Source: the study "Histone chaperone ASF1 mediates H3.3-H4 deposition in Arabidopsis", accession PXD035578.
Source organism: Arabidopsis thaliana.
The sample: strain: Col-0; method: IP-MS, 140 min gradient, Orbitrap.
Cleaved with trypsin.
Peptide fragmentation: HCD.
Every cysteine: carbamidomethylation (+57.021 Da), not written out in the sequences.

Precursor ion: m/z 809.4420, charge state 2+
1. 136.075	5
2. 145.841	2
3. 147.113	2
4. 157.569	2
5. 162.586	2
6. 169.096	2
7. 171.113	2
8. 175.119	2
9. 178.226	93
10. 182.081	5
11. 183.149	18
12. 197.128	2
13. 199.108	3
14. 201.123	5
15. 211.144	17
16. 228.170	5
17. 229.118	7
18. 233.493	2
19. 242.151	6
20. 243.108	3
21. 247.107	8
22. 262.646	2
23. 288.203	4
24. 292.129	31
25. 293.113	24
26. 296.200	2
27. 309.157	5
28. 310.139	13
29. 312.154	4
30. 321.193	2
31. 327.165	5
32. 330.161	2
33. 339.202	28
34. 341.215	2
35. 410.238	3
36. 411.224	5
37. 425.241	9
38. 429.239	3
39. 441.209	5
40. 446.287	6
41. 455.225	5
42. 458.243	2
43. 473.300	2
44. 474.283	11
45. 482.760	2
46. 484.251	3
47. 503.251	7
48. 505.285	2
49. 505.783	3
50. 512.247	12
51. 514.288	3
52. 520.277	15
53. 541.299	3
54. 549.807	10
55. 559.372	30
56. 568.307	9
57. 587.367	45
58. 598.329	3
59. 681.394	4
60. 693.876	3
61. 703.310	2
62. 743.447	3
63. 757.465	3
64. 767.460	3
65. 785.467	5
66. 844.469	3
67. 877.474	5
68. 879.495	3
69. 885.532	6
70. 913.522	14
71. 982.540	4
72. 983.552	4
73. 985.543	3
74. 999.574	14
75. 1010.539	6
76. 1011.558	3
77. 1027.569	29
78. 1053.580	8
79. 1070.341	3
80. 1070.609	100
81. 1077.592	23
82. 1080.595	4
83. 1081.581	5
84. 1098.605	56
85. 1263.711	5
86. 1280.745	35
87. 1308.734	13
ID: RFGLLPTQNAPLQY
Match probability: 0.99
Elemental formula: C75H116N20O20
Monoisotopic mass: 1616.8675 Da
Mass error: +1.2 ppm
Share of listed intensity explained: 63%
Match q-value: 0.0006
Precursor neutral mass: 1616.869 Da
Ions assigned: 136.075 (imm(Y)); 182.081 (y1); 292.129 (y2-H2O); 293.113 (y2-NH3); 309.157 (int PTQ-H2O); 310.139 (y2); 327.165 (int PTQ); 339.202 (int PLQ); 410.238 (int APLQ); 441.209 (int PTQN); 446.287 (a4); 474.283 (b4); 503.251 (y4-NH3); 505.285 (b9-H2O++); 512.247 (int PTQNA); 514.288 (b9++); 520.277 (y4); 549.807 (b10++); 559.372 (a5); 587.367 (b5); 598.329 (b11++); 767.460 (b7-H2O); 785.467 (b7); 885.532 (a8); 913.522 (b8); 999.574 (a9); 1010.539 (b9-NH3); 1027.569 (b9); 1070.609 (a10); 1080.595 (b10-H2O); 1081.581 (b10-NH3); 1098.605 (b10); 1280.745 (a12); 1308.734 (b12)